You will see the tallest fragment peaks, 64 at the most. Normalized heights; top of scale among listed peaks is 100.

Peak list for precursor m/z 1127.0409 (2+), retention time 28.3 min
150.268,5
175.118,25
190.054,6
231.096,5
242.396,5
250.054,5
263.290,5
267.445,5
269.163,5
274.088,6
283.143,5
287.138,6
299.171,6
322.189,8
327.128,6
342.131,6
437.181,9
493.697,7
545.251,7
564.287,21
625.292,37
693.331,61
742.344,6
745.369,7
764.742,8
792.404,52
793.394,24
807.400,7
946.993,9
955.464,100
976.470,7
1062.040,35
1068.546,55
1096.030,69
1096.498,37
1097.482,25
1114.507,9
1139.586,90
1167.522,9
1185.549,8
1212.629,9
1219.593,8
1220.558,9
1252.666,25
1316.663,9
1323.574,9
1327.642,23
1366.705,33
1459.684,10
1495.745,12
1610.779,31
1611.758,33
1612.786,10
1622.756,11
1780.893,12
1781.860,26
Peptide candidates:
* EAGSQK[+42.0106]DENLALYVENQFR (confidence 75%)
* [+42.0106]-EAGSQKDENLALYVENQFR (confidence 20%)
The doubt is over which residue is modified.
Source protein: Transferrin receptor protein 1 (TFRC, P02786); Species: Homo sapiens; Precursor neutral mass: 2252.067 Da
Peak annotations, taking the likeliest candidate: 955.464 [y7] | 1139.586 [y9] | 693.331 [y5] | 1068.546 [y8] | 792.404 [y6] | 625.292 [b6-H2O] | 1096.498 [b10-H2O] | 1366.705 [y11] | 1610.779 [y13] | 1252.666 [y10] | 1097.482 [b10-NH3] | 175.118 [y1] | 564.287 [y4] | 1780.893 [y14] | 1495.745 [y12] | 1167.522 [b11-H2O] | 1114.507 [b10] | 1185.549 [b11] | 322.189 [y2] | 299.171 [int(QK[+42.0106])] | 327.128 [b4-H2O]

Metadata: The analysed material came from Homo sapiens. Enzyme: trypsin. Peptides were fragmented with HCD.